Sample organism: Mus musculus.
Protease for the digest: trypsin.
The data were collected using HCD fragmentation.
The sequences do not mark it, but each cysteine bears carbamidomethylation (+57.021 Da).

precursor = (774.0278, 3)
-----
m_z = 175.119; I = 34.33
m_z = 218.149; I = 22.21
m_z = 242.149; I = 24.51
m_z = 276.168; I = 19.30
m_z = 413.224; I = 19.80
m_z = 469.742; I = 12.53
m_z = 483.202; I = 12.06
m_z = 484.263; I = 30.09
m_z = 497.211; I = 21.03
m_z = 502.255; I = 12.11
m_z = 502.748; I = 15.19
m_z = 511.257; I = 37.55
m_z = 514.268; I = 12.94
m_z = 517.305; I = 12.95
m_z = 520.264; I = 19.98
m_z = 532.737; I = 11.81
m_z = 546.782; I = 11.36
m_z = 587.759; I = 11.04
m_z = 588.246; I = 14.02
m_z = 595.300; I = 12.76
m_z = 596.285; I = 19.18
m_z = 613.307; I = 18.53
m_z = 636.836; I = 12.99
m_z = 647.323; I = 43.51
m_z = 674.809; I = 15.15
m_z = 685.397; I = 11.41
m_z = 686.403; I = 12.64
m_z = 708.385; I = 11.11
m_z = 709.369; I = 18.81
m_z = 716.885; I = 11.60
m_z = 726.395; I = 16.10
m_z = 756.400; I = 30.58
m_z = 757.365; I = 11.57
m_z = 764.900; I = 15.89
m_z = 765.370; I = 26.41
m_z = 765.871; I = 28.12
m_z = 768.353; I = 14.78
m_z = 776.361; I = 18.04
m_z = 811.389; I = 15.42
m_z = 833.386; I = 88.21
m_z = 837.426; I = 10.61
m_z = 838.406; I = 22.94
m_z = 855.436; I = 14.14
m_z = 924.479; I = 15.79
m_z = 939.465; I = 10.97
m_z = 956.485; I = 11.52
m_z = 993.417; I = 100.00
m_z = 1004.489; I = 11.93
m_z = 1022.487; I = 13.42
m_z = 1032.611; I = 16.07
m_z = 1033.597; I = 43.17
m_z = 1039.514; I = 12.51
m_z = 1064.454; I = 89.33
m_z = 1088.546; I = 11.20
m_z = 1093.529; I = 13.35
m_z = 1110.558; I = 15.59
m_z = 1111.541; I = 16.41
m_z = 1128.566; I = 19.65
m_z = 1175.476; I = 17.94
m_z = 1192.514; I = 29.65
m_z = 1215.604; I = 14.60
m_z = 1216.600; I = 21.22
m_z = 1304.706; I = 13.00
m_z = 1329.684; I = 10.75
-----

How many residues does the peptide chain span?
The peptide is 20 residues long.

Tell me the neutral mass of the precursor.
M = (m/z − 1.00728) × 3 = 2319.062 Da.

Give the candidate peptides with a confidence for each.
{"QFSHLIETTAQACGEYAHTR": "confident"}

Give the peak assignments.
175.119 y1+
276.168 y2+
413.224 y3+
484.263 y4+
647.323 y5+
776.361 y6+
833.386 y7+
993.417 y8+
497.211 y8++
1064.454 y9+
532.737 y9++
1192.514 y10+
613.307 b5+
726.395 b6+
855.436 b7+
956.485 b8+
1128.566 b10+
1175.476 y10-NH3+
587.759 y10-H2O++
588.246 y10-NH3++
483.202 b4-NH3+
595.300 b5-H2O+
596.285 b5-NH3+
708.385 b6-H2O+
709.369 b6-NH3+
837.426 b7-H2O+
838.406 b7-NH3+
939.465 b8-NH3+
469.742 b8-H2O++
1039.514 b9-H2O+
520.264 b9-H2O++
1110.558 b10-H2O+
1111.541 b10-NH3+
768.353 precursor-NH3+++

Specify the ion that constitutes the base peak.
m/z 993.417, ion y8+, the last 8 residues (CGEYAHTR), charge 1+.

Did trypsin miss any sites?
None present.

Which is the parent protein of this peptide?
Small ribosomal subunit protein uS2m (Mrps2, Q924T2), residues 147 to 166.

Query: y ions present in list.
y1, y2, y3, y4, y5, y6, y7, y8, y9 and y10.